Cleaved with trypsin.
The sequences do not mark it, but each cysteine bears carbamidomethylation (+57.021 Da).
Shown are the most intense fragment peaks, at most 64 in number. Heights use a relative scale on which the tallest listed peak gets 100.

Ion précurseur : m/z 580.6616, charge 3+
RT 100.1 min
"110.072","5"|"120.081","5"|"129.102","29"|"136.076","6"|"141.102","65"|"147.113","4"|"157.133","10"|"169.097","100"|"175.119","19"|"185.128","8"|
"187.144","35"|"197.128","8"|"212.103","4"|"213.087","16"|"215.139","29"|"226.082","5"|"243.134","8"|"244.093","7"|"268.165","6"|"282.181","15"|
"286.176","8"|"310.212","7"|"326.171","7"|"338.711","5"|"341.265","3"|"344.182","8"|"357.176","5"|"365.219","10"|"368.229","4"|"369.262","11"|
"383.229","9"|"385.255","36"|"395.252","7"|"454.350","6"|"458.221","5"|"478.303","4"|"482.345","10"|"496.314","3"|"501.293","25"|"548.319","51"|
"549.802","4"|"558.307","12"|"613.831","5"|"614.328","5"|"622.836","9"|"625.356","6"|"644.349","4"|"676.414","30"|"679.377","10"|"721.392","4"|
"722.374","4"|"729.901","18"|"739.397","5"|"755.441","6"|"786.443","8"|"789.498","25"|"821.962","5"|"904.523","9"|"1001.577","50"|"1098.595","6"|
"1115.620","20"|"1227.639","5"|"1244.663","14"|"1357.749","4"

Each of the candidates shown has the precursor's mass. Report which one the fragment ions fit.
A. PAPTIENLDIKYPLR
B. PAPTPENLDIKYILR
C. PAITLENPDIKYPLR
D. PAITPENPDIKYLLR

PAITLENPDIKYPLR, choice C. Ion types: b and y; matched: 11 for A, 4 for B, 24 for C and 9 for D.

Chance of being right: 99%
Peaks accounted for: [(136.076, "imm(Y)"), (141.102, "a2"), (157.133, "AI-CO internal"), (169.097, "b2"), (175.119, "y1"), (185.128, "AI internal"), (187.144, "IT-CO internal"), (197.128, "IT-H2O internal"), (212.103, "NP internal"), (213.087, "PD internal"), (215.139, "IT internal"), (226.082, "EN-H2O internal"), (243.134, "LE internal"), (244.093, "EN internal"), (268.165, "AIT-H2O internal"), (282.181, "b3"), (286.176, "AIT internal"), (326.171, "PDI internal"), (338.711, "y5++"), (344.182, "TLE internal"), (357.176, "LEN internal"), (365.219, "b4-H2O"), (368.229, "y3-NH3"), (383.229, "b4"), (385.255, "y3"), (395.252, "y6++"), (458.221, "TLEN internal"), (478.303, "b5-H2O"), (496.314, "b5"), (501.293, "y8++"), (548.319, "y4"), (549.802, "y9-NH3++"), (613.831, "y10-H2O++"), (614.328, "y10-NH3++"), (622.836, "y10++"), (625.356, "b6"), (676.414, "y5"), (679.377, "y11++"), (721.392, "b7-H2O"), (722.374, "b7-NH3"), (729.901, "y12++"), (739.397, "b7"), (786.443, "y13++"), (789.498, "y6"), (821.962, "y14++"), (904.523, "y7"), (1001.577, "y8"), (1098.595, "y9-NH3"), (1115.620, "y9"), (1227.639, "y10-NH3"), (1244.663, "y10"), (1357.749, "y11")]